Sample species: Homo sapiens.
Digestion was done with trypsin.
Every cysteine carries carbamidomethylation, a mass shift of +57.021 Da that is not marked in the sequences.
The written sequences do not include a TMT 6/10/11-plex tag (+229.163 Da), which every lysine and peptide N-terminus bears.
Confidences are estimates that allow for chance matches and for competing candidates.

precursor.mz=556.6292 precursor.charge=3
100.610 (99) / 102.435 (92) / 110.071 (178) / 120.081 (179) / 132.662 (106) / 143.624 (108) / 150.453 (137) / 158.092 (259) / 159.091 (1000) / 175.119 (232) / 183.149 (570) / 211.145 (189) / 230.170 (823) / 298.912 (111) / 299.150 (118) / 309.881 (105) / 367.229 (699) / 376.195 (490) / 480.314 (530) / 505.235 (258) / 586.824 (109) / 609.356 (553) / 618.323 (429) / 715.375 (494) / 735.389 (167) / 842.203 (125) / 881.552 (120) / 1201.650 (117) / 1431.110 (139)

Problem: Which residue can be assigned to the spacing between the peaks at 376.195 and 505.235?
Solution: Gap 129.040: glutamate (E), residue mass 129.043.

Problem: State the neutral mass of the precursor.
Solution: A neutral mass of 1666.866 Da follows from (m/z − 1.00728) × 3.

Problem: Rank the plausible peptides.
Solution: HLEWSAPLESGGR, very strong

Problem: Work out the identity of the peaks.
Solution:
  159.091 W immonium
  230.170 tag ion
  367.229 b1
  183.149 internal-PL-28
  609.356 b3
  480.314 b2
  715.375 y7
  376.195 y4
  618.323 y6
  158.092 y1-17
  505.235 y5
  175.119 y1
  211.145 internal-PL
  110.071 H immonium